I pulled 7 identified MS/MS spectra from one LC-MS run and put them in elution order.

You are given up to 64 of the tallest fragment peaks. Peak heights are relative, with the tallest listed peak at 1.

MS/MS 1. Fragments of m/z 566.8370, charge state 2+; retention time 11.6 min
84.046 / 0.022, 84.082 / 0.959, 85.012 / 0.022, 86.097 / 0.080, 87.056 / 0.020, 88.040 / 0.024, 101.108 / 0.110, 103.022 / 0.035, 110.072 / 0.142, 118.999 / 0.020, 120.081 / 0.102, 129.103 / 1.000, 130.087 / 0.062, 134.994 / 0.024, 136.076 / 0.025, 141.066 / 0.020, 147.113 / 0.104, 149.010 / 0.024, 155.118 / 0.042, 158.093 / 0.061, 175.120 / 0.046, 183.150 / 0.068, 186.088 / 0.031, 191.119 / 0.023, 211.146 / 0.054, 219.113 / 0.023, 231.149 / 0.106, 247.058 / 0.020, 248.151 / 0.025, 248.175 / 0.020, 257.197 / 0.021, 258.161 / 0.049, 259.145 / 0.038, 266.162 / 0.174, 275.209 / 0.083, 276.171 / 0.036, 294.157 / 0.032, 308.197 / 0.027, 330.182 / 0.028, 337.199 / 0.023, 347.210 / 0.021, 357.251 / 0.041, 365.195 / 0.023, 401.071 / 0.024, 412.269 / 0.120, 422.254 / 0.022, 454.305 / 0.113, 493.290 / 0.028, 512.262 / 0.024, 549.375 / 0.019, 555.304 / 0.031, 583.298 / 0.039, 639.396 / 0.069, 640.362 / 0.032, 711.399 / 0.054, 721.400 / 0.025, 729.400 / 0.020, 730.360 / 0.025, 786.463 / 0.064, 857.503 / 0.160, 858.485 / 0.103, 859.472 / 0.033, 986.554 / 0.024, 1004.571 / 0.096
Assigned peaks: 147.113 (y1+ +K); 275.209 (y2+ +K); 412.269 (y3+ +H); 639.396 (y6+ +AGV); 786.463 (y7+ +F); 857.503 (y8+ +A); 1004.571 (y9+ +F); 276.171 (b2+ +KF); 347.210 (b3+ +A); 721.400 (b7+); 986.554 (b9+ +HK); 129.103 (y1-H2O+); 130.087 (y1-NH3+); 257.197 (y2-H2O+); 258.161 (b2-H2O+); 259.145 (b2-NH3+); 330.182 (b3-NH3+); 101.108 (a1+); 248.175 (a2+); 294.157 (internal GVH); 365.195 (internal AGVH); 422.254 (internal GVHK); 84.082 (imm(K-NH3)); 110.072 (imm(H)); 120.081 (imm(F))
Best match: KFAFAGVHKK
How sure: very strong, 99%

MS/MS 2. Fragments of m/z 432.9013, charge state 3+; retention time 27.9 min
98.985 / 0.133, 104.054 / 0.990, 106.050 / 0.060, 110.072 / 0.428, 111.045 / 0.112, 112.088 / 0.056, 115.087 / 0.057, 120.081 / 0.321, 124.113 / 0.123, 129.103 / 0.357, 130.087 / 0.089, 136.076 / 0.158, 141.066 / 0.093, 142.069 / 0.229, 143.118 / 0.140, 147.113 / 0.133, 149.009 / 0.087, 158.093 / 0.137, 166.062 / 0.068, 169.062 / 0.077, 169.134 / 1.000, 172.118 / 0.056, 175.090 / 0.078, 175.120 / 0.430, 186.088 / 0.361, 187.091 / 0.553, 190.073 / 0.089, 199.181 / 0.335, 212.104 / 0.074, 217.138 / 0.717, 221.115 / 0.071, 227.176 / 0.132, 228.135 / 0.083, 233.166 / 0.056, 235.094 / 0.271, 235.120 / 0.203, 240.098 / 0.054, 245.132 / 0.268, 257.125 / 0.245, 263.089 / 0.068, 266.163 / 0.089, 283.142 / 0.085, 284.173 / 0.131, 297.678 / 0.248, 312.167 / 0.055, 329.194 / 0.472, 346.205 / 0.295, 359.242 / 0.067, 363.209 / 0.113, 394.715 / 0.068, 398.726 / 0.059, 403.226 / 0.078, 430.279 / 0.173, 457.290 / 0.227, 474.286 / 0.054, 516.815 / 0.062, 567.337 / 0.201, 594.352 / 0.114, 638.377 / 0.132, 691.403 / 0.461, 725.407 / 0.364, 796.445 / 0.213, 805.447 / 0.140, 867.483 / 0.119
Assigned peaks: 175.120 (y1+ +R); 359.242 (y3+ +AI); 430.279 (y4+ +A); 567.337 (y5+ +H); 284.173 (y5++); 638.377 (y6+ +A); 725.407 (y7+ +S); 363.209 (y7++); 796.445 (y8+ +A); 398.726 (y8++); 867.483 (y9+ +A); 245.132 (b2+ +LM); 158.093 (y1-NH3+); 217.138 (a2+); 257.125 (internal ANA); 104.054 (imm(M)); 110.072 (imm(H)); 112.088 (imm(R-NH3))
Best match: LMANAASAHAAIR
How sure: very strong, 99%
Probable co-eluting peptide: MMLINPHKPGR (3+, m/z 431.90): 263.089 (b2+); 329.194 (y3+); 457.290 (y4+); 594.352 (y5+); 691.403 (y6+); 805.447 (y7+)

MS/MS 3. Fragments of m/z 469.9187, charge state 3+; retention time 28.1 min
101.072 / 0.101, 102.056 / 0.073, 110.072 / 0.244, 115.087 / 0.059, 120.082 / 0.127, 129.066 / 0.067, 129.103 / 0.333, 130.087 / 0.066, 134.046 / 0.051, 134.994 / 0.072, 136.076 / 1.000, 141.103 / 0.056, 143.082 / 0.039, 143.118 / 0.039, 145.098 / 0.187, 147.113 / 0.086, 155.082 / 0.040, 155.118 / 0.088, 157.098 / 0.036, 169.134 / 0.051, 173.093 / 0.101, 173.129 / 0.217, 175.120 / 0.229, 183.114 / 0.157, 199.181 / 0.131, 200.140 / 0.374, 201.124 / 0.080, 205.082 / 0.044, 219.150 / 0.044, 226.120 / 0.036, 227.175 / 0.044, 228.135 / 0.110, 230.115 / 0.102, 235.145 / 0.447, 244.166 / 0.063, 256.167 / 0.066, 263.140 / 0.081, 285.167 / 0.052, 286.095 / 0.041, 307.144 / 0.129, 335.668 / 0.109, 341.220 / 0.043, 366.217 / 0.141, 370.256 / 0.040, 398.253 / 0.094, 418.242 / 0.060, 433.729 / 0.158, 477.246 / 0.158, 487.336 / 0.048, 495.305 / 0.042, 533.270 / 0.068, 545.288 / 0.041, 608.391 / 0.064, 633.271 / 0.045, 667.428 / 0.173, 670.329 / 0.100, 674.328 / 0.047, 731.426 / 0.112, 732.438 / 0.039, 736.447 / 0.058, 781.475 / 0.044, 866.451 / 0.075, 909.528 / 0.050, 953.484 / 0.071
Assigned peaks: 175.120 (y1+ +R); 487.336 (y4+ +ALK); 731.426 (y6+ +PM[Oxidation]); 366.217 (y6++); 263.140 (b2+ +YV); 200.140 (y3-NH3++); 667.428 (y6-CH4SO+); 781.475 (y7-CH4SO+); 909.528 (y9-CH4SO+); 235.145 (a2+); 230.115 (internal TAG); 136.076 (imm(Y))
Best match: YVTAGANPM[Oxidation]ALKR
How sure: strong, 90%
Probable co-eluting peptide: NLIISPVHDKDR (3+, m/z 469.60): 228.135 (b2+); 341.220 (b3+); 418.242 (y3+); 533.270 (y4+); 670.329 (y5+); 866.451 (y7+); 953.484 (y8+)

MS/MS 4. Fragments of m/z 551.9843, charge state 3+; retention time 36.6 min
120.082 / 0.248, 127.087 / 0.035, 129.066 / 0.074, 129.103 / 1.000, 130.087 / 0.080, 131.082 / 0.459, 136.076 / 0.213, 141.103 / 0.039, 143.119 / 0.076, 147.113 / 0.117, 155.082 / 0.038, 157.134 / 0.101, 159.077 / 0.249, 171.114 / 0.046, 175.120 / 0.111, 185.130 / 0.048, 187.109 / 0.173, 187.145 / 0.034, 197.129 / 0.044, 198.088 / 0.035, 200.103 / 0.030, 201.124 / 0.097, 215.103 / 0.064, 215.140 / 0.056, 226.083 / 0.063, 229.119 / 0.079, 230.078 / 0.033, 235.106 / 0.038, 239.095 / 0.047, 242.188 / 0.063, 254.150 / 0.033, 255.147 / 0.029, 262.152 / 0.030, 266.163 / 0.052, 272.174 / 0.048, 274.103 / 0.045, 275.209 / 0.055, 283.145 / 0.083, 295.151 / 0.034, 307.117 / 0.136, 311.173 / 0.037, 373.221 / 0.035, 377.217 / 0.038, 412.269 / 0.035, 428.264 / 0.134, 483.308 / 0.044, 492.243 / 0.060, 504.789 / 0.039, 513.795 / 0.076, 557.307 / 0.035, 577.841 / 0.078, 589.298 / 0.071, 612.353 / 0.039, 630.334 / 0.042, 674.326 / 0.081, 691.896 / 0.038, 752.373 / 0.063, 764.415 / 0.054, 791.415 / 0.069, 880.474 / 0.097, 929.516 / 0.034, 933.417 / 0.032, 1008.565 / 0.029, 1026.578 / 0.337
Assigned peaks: 147.113 (y1+ +K); 275.209 (y2+ +K); 412.269 (y3+ +H); 483.308 (y4+ +A); 612.353 (y5+ +E); 1026.578 (y9+); 513.795 (y9++); 577.841 (y10++ +K); 691.896 (y12++ +DI); 159.077 (b2+ +SA); 929.516 (b9+); 129.103 (y1-H2O+); 130.087 (y1-NH3+); 1008.565 (y9-H2O+); 504.789 (y9-H2O++); 254.150 (b3-H2O+); 131.082 (a2+); 120.082 (imm(F))
Best match: SAIDIKPGFIEAHKK
How sure: very strong, 99%

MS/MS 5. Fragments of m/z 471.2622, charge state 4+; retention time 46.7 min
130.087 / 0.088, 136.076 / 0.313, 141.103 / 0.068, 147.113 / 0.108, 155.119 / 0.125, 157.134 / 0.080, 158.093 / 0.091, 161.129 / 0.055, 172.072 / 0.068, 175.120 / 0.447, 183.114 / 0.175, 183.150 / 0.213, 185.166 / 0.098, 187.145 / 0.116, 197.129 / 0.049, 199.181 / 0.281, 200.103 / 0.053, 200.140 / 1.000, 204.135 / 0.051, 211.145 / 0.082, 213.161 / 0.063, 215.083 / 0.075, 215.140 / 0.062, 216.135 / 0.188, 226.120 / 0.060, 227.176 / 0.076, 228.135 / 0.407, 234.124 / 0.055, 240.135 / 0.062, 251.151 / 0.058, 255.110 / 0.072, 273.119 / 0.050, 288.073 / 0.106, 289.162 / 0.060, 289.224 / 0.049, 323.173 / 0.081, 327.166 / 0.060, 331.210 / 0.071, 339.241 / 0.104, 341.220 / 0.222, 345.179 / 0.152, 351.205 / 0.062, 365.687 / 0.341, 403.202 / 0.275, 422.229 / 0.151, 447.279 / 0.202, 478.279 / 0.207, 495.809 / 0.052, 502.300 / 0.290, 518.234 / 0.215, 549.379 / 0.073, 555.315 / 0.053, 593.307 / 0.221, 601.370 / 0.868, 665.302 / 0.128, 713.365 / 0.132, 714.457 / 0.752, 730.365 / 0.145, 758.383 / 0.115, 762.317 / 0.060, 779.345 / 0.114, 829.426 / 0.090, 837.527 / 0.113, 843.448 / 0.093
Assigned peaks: 175.120 (y1+ +R); 289.162 (y2+ +N); 403.202 (y3+ +N); 518.234 (y4+ +D); 665.302 (y5+ +F); 779.345 (y6+ +N); 216.135 (b2+ +SK); 345.179 (b3+ +E); 555.315 (b5+ +PI); 447.279 (b8++ +KPI); 495.809 (b9++ +P); 158.093 (y1-NH3+); 762.317 (y6-NH3+); 327.166 (b3-H2O+); 339.241 (internal PIK); 549.379 (internal PIKPI)
Best match: SKEPIKPIPINFDNNR
How sure: very strong, 99%
Probable co-eluting peptide: NLIVVVER (2+, m/z 471.29): 228.135 (b2+); 341.220 (b3+); 502.300 (y4+); 601.370 (y5+); 714.457 (y6+)

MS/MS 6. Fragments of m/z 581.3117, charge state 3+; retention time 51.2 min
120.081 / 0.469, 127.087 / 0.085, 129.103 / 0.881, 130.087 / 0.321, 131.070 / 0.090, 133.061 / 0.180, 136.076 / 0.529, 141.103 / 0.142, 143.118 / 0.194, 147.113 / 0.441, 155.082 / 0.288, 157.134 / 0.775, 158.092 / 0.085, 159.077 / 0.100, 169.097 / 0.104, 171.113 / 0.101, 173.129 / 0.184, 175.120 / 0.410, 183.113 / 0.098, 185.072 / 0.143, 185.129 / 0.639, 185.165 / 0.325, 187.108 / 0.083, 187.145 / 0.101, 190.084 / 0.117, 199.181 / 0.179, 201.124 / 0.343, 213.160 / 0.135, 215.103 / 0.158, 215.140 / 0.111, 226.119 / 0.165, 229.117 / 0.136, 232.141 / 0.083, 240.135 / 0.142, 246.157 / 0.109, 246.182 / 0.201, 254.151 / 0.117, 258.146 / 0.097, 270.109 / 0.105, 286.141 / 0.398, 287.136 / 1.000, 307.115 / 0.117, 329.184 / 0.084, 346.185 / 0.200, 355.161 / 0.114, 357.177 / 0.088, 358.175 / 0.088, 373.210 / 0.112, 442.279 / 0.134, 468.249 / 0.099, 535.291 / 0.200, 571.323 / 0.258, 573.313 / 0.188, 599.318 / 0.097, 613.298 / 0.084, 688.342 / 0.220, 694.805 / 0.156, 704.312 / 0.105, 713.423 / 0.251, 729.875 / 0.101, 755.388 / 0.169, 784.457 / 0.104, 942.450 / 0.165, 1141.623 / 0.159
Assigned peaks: 147.113 (y1+ +K); 246.182 (y2+ +V); 713.423 (y6+); 784.457 (y7+ +A); 1141.623 (y11+); 571.323 (y11++); 729.875 (y14++ +DAM); 185.129 (b2+ +IA); 129.103 (y1-H2O+); 130.087 (y1-NH3+); 157.134 (a2+); 286.141 (internal AVD); 355.161 (internal PQE); 357.177 (internal AVDA); 358.175 (internal GGDK); 468.249 (internal PQEI)
Best match: IAVDAMGGDKAPQEIVK
How sure: strong, 90%

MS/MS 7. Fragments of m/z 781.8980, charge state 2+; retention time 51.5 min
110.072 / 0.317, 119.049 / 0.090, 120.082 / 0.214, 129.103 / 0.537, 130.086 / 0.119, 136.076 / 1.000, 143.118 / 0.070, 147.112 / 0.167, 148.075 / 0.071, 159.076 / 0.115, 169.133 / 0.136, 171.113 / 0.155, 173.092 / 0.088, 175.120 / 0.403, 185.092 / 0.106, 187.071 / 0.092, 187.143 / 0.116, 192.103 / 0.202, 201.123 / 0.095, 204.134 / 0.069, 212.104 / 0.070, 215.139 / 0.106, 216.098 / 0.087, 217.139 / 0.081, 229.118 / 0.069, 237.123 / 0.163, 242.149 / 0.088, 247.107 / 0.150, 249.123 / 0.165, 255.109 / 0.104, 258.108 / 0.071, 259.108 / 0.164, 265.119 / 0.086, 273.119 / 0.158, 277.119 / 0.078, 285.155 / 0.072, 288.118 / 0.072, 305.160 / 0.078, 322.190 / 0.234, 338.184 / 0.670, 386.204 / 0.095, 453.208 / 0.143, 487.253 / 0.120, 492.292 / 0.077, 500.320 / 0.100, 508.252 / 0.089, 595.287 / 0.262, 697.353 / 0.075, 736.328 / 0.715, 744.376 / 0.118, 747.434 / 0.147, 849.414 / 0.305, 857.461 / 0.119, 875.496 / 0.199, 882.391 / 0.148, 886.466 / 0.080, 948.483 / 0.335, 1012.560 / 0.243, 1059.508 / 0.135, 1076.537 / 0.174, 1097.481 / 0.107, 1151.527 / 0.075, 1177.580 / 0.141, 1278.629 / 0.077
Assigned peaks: 175.120 (y1+ +R); 338.184 (y2+ +Y); 453.208 (y3+ +D); 736.328 (y6+ +PAD); 849.414 (y7+ +I); 948.483 (y8+ +V); 1076.537 (y9+ +Q); 1177.580 (y10+ +T); 1278.629 (y11+ +T); 171.113 (b2+ +IG); 285.155 (b3+ +N); 386.204 (b4+ +T); 487.253 (b5+ +T); 1059.508 (y9-NH3+); 697.353 (b7-NH3+); 143.118 (a2+); 159.076 (internal AD-CO); 187.071 (internal AD); 216.098 (internal NT); 255.109 (internal GNT-H2O); 273.119 (internal GNT); 136.076 (imm(Y))
Best match: IGNTTQVIPADDYR
How sure: very strong, 99%

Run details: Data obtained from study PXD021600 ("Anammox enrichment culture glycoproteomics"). Organisms in this study: Candidatus Kuenenia stuttgartensis and Candidatus Brocadia sapporoensis. The study characterises the surface-layer protein glycosylation of anammox bacteria, mainly Ca. Kuenenia stuttgartiensis, using a new untargeted glycoproteomics approach that bins glycan masses from high-resolution shotgun proteomics data. Enrichment culture biomass and a gel-isolated putative surface-layer protein of Ca. Brocadia sapporoensis were analysed. Recorded for this sample: material: enrichment culture biomass. Digestion of the proteins employed trypsin. Note that the data were acquired on Q Exactive with HCD fragmentation.